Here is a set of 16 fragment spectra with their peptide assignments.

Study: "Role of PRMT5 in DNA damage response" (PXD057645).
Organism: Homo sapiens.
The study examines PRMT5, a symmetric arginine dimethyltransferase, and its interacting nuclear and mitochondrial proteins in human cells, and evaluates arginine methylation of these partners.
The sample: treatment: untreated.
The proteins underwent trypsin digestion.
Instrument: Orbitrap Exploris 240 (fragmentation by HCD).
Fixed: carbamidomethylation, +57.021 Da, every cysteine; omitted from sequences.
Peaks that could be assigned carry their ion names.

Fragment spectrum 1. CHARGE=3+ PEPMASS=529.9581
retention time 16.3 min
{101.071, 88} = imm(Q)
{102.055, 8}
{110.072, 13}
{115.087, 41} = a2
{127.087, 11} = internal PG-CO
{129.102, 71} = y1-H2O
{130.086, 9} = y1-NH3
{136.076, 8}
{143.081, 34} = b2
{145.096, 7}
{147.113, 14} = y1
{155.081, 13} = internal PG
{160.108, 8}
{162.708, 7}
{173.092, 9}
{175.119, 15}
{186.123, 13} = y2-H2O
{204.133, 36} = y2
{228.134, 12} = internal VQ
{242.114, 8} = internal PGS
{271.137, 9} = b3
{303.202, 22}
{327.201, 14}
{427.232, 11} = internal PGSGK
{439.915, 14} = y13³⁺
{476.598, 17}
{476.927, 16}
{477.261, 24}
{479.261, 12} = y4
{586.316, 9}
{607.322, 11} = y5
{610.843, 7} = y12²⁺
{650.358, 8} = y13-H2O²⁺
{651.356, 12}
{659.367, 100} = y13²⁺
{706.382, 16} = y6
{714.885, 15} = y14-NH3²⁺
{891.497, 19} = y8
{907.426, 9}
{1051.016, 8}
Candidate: AAQPGSGKGKVQFQGK - confident
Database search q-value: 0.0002

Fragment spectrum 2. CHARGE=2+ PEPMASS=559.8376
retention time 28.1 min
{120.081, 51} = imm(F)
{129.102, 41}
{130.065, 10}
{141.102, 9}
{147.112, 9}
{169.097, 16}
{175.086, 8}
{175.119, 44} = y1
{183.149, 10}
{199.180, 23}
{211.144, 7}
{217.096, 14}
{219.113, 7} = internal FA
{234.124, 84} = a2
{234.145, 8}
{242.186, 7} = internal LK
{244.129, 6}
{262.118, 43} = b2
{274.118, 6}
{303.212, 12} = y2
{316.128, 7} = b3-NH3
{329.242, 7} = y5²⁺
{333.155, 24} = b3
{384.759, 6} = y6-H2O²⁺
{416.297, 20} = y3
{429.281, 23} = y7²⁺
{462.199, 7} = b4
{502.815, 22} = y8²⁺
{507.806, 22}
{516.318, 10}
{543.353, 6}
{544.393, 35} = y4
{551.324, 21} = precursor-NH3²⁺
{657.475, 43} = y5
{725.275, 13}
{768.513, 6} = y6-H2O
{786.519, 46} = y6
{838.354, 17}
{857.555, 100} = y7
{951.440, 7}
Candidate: NFAELKIKR - confident
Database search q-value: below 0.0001

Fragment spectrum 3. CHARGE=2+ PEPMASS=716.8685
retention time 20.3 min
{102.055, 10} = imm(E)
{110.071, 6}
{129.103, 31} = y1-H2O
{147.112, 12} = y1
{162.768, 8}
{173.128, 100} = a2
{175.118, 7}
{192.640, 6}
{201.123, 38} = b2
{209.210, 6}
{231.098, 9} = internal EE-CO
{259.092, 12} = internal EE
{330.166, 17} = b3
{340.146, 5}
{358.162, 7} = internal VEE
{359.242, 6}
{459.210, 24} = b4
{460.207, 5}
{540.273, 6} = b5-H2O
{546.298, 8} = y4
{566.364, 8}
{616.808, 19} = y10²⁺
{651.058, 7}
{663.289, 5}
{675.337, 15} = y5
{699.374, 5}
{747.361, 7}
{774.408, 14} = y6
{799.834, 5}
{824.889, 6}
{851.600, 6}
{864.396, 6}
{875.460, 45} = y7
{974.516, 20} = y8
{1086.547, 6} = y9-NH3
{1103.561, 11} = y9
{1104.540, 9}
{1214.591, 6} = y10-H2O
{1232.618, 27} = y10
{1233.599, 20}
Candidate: TVEEVTVERNEK - confident
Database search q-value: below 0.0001

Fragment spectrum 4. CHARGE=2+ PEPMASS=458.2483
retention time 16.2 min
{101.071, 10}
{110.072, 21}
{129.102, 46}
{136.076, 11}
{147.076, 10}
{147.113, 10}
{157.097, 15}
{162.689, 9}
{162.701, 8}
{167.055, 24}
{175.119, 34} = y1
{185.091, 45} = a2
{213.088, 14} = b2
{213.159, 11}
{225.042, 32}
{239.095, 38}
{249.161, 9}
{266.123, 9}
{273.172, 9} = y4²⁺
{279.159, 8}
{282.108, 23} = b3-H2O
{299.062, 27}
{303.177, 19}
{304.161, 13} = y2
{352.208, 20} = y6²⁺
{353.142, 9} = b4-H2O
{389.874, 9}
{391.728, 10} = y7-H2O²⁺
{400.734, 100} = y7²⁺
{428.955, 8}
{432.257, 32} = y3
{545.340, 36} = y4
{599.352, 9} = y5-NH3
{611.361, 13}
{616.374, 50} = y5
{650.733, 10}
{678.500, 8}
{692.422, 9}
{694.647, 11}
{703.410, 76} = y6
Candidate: DPSALKER - confident
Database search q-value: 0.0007

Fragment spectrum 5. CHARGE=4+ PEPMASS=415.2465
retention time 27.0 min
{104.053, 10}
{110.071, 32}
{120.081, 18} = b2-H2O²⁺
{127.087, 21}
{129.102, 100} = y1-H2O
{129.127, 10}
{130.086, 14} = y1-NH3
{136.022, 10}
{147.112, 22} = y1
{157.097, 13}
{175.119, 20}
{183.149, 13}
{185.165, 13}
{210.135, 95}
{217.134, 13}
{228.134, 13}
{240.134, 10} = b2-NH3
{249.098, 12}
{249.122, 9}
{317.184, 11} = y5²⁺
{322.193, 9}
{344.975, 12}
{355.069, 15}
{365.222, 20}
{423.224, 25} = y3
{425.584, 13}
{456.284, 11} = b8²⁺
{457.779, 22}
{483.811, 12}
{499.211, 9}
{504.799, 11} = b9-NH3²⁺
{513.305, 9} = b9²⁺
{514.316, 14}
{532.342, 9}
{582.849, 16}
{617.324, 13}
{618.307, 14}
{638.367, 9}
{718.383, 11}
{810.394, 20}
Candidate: KQEAKKVVNPLFEK - fairly confident
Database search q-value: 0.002

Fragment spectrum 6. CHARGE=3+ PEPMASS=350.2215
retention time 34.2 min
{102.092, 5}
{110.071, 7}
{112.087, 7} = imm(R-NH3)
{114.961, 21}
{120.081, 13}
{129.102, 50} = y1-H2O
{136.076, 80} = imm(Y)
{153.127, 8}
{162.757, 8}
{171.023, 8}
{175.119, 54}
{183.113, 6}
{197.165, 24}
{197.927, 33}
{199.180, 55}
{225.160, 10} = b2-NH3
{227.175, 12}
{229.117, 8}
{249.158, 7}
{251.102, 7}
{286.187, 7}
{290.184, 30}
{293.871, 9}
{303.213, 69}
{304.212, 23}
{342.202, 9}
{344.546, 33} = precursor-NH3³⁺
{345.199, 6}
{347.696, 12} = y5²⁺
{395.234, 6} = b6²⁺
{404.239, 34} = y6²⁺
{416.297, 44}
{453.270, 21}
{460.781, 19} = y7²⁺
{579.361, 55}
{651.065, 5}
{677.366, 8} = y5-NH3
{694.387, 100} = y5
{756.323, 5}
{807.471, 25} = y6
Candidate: KIIYRDLK - fairly confident
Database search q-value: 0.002

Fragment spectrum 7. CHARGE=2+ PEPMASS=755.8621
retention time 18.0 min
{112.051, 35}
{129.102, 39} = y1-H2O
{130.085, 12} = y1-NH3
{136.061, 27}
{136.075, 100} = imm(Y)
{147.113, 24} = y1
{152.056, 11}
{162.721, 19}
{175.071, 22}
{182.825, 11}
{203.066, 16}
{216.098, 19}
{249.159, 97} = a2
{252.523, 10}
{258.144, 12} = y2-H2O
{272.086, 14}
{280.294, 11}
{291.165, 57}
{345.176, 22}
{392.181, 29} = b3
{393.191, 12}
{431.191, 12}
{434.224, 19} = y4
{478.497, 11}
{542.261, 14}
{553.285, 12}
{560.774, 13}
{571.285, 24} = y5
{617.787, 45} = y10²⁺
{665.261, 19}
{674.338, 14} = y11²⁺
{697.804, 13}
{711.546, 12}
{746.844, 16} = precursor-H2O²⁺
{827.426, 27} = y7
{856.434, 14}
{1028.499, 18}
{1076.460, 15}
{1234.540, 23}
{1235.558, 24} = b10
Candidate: YLDYEKQHGTEK - confident
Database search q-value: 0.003

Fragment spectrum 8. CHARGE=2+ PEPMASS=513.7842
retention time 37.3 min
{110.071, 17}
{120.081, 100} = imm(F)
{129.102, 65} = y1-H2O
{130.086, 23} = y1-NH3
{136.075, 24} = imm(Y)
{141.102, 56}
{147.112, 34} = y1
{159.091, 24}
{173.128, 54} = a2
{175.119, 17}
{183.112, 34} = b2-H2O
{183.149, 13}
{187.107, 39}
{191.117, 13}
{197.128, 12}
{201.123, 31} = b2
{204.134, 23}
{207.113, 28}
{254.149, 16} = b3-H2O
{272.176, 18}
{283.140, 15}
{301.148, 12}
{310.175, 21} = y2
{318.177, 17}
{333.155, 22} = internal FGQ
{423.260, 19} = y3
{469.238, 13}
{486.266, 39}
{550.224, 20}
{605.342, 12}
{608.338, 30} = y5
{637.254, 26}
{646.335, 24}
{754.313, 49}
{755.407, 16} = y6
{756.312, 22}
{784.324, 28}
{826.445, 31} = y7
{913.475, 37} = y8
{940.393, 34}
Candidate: LSAFGQIYK - confident
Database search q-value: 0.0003

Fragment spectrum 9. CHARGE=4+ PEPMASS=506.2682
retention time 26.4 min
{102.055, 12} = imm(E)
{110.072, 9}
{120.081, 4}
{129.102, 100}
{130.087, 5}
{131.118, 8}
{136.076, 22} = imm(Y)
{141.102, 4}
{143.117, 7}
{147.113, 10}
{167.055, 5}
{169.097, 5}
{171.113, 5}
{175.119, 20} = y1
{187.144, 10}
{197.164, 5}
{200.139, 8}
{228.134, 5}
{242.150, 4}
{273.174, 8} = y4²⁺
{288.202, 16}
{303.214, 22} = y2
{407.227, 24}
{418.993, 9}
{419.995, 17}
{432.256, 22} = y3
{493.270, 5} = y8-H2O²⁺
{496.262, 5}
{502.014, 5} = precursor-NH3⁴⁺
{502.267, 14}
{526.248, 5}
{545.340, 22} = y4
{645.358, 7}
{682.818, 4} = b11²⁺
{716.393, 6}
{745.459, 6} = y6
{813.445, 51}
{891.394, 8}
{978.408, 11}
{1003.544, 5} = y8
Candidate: KLNYEENKEESLLEKR - fairly confident
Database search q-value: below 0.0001

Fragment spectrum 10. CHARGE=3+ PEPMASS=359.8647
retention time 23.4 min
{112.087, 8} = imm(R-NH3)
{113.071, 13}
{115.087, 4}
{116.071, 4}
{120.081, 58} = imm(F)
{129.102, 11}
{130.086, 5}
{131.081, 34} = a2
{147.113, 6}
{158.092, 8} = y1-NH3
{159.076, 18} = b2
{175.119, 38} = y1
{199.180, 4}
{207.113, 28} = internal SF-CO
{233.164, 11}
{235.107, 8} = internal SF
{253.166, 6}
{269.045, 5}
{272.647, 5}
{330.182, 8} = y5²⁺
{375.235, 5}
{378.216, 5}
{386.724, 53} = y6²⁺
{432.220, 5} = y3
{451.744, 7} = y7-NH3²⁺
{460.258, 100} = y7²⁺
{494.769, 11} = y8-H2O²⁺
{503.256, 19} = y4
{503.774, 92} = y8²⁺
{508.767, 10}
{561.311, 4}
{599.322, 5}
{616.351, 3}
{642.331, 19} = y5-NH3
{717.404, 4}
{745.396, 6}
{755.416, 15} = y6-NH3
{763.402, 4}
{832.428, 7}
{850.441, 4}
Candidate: ASFLRAQER - confident
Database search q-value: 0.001

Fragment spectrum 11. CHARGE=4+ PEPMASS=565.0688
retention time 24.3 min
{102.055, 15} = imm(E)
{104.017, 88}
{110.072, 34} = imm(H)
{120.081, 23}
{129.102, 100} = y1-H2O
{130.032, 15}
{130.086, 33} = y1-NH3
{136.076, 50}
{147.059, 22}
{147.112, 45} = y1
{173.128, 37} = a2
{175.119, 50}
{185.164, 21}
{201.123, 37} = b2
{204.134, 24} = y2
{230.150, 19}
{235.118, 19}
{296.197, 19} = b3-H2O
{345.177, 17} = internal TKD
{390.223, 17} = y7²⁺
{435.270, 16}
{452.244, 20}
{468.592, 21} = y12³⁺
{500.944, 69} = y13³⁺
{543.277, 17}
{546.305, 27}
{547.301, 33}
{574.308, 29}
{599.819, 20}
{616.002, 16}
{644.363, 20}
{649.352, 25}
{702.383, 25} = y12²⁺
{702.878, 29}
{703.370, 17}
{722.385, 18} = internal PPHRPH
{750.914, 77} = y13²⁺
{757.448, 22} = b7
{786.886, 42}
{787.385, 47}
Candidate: ISLVTKDPPHRPHPHELVGK - fairly confident
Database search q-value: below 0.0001

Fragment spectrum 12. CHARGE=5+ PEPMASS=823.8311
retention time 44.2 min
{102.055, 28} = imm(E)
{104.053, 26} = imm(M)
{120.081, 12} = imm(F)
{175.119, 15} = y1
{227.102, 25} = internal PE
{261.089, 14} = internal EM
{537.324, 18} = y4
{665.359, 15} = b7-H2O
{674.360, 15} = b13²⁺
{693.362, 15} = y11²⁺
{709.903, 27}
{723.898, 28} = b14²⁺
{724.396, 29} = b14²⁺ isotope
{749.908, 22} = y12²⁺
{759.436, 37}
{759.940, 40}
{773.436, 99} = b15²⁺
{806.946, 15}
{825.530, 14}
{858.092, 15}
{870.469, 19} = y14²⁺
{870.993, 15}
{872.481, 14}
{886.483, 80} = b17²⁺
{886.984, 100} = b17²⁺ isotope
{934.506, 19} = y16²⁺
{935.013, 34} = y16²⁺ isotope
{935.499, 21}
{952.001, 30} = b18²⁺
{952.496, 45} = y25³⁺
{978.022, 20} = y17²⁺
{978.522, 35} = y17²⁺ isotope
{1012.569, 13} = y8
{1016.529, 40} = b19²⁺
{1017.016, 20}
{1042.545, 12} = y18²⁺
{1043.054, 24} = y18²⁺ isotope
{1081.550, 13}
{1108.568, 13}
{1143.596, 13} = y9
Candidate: GAFPPRGPRPVQSVVPEMEESGAQLLLEMLTFNPHKR - fairly confident
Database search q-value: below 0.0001

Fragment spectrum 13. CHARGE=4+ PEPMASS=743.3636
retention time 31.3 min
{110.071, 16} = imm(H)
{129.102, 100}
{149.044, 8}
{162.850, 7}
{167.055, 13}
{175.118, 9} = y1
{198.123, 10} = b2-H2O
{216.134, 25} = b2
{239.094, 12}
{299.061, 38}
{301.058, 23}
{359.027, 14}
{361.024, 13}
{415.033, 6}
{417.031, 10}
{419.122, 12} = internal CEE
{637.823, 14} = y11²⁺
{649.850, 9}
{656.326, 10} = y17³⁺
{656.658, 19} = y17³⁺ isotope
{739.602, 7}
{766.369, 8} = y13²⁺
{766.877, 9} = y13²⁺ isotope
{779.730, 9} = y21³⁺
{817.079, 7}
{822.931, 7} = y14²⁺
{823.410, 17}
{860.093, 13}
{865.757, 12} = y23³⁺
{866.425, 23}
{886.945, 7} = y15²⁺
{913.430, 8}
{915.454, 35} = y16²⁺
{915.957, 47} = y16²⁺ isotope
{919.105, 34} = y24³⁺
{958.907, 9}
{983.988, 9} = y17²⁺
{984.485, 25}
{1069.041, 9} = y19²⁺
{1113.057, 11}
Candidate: SKCEELSGLHGQLQEARAENSQLTER - fairly confident
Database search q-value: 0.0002

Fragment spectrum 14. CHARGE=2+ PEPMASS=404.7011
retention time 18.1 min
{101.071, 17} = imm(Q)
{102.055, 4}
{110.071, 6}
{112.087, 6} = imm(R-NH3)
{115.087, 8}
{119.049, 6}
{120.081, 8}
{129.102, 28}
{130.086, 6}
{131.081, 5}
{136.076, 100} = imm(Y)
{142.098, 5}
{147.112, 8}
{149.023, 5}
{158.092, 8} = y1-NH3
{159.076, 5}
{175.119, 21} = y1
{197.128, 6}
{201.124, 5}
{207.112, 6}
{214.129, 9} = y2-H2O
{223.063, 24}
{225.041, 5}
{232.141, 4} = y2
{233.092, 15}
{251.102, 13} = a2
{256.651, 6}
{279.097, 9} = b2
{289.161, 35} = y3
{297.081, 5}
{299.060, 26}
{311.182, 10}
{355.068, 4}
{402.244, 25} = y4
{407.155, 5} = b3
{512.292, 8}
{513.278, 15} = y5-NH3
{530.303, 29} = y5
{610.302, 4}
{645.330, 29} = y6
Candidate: YDQLGGR - confident
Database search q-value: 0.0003

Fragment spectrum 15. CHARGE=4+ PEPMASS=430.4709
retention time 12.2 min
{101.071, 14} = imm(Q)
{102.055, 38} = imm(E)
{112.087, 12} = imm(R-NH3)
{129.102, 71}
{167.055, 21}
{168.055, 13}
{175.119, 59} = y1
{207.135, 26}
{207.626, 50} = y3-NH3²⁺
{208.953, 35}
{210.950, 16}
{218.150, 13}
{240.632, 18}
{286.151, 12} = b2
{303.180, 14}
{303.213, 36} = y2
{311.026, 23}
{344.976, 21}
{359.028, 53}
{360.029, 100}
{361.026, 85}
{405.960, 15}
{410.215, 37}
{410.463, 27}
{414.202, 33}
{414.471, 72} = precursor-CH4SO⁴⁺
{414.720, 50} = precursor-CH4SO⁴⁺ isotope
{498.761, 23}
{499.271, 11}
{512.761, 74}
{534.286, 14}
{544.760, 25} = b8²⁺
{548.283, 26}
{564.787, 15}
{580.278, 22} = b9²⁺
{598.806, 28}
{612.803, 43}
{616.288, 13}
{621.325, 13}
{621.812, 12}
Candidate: REQLM(ox)REEAEQKR - confident
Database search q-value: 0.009

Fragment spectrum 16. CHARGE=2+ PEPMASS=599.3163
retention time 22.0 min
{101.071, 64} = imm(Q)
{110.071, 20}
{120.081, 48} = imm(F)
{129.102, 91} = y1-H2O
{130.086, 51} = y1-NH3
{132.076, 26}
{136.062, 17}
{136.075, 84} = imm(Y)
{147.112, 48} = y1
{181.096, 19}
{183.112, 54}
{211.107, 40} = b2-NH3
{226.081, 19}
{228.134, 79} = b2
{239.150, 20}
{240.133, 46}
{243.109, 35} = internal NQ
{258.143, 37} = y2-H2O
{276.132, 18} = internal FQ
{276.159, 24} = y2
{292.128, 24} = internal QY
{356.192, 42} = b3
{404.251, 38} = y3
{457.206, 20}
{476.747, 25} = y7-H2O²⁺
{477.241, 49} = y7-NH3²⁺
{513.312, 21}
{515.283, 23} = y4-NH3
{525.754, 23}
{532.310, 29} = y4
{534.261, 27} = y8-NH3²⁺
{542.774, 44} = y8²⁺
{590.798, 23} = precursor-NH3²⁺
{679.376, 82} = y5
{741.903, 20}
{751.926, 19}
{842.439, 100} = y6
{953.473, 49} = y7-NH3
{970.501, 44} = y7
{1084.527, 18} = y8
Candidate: LNQYFQKEK - confident
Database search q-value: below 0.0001